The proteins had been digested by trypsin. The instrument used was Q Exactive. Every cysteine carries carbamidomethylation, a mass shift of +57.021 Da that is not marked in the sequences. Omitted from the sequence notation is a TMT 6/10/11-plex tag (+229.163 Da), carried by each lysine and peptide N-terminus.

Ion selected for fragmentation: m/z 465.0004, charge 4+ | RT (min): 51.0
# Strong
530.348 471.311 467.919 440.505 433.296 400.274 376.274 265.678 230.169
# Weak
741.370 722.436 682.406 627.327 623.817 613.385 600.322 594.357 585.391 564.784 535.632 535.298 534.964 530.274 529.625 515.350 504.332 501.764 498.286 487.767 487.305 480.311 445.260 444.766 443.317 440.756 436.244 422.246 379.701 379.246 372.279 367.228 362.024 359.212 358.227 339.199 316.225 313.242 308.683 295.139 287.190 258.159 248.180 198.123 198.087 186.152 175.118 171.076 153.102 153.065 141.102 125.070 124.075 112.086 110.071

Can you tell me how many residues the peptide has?
Length: 11 residues.

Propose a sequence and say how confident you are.
ERENLMGS[Phospho]VRK
Match confidence: 99%

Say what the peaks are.
230.169 is cleaved tag, 376.274 is y1, 440.505 is precursor-H3PO4(4+), 444.766 is y6-H3PO4(2+), 379.246 is y5-H3PO4(2+), 440.756 is precursor-H3PO4(4+) iso1, 498.286 is b2-NH3, 627.327 is b3-NH3, 316.225 is y3(2+), 436.244 is b5(2+), 379.701 is b4(2+), 530.274 is b7(2+), 501.764 is b6(2+), 258.159 is b2(2+), 515.350 is y2-NH3, 359.212 is b1, 564.784 is b8-H3PO4(2+), 112.086 is imm. R-NH3

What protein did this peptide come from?
Golgi SNAP receptor complex member 1 (GOSR1, O95249), residues 134 to 144.

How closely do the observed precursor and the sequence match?
Error -1.1 ppm vs. calculated m/z 465.0009.

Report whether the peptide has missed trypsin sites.
The number of missed sites is 2: after R2 and R10.